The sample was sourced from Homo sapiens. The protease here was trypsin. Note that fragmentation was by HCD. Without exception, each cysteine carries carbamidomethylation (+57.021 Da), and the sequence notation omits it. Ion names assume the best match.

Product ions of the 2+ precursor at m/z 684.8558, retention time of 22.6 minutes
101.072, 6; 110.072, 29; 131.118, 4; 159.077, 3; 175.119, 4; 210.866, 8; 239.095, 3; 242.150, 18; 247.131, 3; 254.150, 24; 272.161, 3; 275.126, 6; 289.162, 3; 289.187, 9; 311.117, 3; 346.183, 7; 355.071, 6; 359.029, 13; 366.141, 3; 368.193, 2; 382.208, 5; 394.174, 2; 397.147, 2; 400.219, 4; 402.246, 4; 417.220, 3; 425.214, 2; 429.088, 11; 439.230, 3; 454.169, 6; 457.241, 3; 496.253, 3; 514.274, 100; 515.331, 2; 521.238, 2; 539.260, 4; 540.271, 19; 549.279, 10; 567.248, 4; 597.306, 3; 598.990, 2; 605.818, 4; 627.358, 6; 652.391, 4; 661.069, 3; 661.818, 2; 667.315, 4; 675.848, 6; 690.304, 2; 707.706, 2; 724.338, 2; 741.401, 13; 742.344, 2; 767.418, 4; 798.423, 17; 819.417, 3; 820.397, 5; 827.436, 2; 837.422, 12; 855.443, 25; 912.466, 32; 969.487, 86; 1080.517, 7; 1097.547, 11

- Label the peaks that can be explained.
  175.119 -> y1 +R; 289.162 -> y3 +GG; 346.183 -> y4 +G; 417.220 -> y5 +A; 514.274 -> y6 +P; 627.358 -> y7 +I; 741.401 -> y9 +GG; 798.423 -> y10 +G; 912.466 -> y12 +GG; 969.487 -> y13 +G; 1097.547 -> y14 +Q; 549.279 -> y14^2; 605.818 -> y15^2 +L; 159.077 -> b2 +GT; 272.161 -> b3 +L; 400.219 -> b4 +Q; 457.241 -> b5 +G; 742.344 -> b10; 1080.517 -> y14-17; 597.306 -> y15-17^2; 254.150 -> b3-18; 382.208 -> b4-18; 439.230 -> b5-18; 496.253 -> b6-18; 667.315 -> b9-18; 724.338 -> b10-18; 837.422 -> b11-18; 675.848 -> precursor-18^2; 242.150 -> internal LQ; 101.072 -> Imm-Q

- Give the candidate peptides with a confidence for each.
  GTLQGGGGGGIPAGGGR, 99%